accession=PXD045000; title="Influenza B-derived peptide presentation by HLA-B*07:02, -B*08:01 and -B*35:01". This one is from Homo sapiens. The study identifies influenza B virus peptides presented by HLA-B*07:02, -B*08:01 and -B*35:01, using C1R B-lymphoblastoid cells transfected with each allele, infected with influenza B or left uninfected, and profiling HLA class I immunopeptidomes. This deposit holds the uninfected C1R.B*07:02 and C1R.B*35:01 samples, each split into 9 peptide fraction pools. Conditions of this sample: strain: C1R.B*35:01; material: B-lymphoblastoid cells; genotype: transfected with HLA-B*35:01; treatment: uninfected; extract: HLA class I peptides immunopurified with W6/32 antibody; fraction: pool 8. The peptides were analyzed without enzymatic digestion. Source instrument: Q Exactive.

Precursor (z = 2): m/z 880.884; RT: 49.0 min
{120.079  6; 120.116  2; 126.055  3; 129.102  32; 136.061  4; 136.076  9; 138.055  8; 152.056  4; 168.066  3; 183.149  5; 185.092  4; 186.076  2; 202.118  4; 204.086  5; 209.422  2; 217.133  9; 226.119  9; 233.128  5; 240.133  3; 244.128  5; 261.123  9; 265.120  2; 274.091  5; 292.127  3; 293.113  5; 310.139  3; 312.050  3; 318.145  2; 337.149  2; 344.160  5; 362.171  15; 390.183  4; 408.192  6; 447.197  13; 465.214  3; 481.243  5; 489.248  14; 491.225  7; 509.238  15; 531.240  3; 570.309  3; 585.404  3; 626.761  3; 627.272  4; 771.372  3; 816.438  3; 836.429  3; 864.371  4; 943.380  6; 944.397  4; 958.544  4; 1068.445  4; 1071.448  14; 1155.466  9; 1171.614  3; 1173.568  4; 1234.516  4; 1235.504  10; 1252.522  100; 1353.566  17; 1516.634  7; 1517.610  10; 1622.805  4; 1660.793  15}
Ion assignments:
y2 310.139
y3 447.197
y9 1068.445
y10 1155.466
y11 1252.522
y11++ 626.761
y12 1353.566
y13 1516.634
b3 408.192
b4 509.238
y2-H2O 292.127
y2-NH3 293.113
y7-H2O 864.371
y11-H2O 1234.516
y11-NH3 1235.504
b3-H2O 390.183
b4-H2O 491.225
a2 217.133
a4 481.243
internal PS 185.092
internal PY-CO 233.128
internal PY 261.123
internal YT 265.120
internal PYT-H2O 344.160
internal PYT 362.171
imm F 120.079
imm Y 136.076
Candidate peptides: {"FPYTPSADSNSFHQY": "99%"}
Modified residues: none; Theoretical neutral mass: 1759.7478 Da; Explained intensity: 58%; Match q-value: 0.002; Protein: Bridge-like lipid transfer protein family member 1 (BLTP1, Q2LD37); Position in protein: 1365-1379; Protein's organism: Homo sapiens; Measured neutral mass: 1759.753 Da; Order not fixed by the main ion series: F1-P2, A7-F12, Q14-Y15